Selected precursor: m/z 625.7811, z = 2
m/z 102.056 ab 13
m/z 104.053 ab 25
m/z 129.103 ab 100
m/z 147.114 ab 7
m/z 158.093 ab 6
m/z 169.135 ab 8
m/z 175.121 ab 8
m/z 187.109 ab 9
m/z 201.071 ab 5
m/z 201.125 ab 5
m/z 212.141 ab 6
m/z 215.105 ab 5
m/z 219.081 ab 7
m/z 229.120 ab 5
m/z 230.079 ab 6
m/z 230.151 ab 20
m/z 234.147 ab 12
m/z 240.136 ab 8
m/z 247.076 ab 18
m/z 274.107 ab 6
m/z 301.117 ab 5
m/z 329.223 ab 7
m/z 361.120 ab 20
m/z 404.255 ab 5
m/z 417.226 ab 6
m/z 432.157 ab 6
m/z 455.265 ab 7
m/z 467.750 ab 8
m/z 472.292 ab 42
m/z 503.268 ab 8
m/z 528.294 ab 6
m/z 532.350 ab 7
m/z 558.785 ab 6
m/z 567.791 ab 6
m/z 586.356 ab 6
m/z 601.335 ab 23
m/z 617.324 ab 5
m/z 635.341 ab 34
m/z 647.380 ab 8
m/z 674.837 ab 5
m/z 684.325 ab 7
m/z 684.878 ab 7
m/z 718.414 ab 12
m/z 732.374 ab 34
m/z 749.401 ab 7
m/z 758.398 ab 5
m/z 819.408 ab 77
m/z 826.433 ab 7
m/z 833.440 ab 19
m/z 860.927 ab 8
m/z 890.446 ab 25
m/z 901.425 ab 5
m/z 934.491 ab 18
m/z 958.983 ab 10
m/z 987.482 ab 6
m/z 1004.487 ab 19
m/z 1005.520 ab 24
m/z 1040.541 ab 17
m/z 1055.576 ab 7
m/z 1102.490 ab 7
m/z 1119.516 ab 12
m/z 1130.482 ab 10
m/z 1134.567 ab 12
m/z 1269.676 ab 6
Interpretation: MDNASMEPTVR (confidence 99%)
Mods: none | Elemental formula: C49H83N15O19S2 | Monoisotopic mass: 1249.5431 Da | Mass error: +3.6 ppm | Share of listed intensity explained: 41% | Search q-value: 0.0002 | Observed mass: 1249.548 Da
Fragment annotation: 102.056 (imm E); 104.053 (imm M); 158.093 (y1-17); 175.121 (y1); 219.081 (a2); 247.076 (b2); 301.117 (int DNA); 361.120 (b3); 432.157 (b4); 455.265 (y4-17); 472.292 (y4); 601.335 (y5); 732.374 (y6); 819.408 (y7); 890.446 (y8); 1004.487 (y9); 1102.490 (y10-17); 1119.516 (y10)
Likely interfering peptide: TKVEKPVSGEVDVEATDADKAVSK (4+), giving 147.114 (y1); 230.151 (b2); 234.147 (y2); 329.223 (b3); 404.255 (y4); 532.350 (y5); 586.356 (b5); 647.380 (y6); 718.414 (y7); 833.440 (y8); 934.491 (y9); 1055.576 (b10); 1134.567 (y11); 1269.676 (b12)

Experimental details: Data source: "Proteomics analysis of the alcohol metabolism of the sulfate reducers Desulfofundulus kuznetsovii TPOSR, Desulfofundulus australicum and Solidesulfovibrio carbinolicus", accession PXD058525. Sample conditions: material: cells; genotype: wild type; treatment: electron donor: ethanol; dose: 20 mM; medium: sulfate basal medium with cobalt and vitamin B12; time: mid-exponential phase. enzyme=trypsin. Spectra were acquired by HCD fragmentation; the instrument was Orbitrap Exploris 480.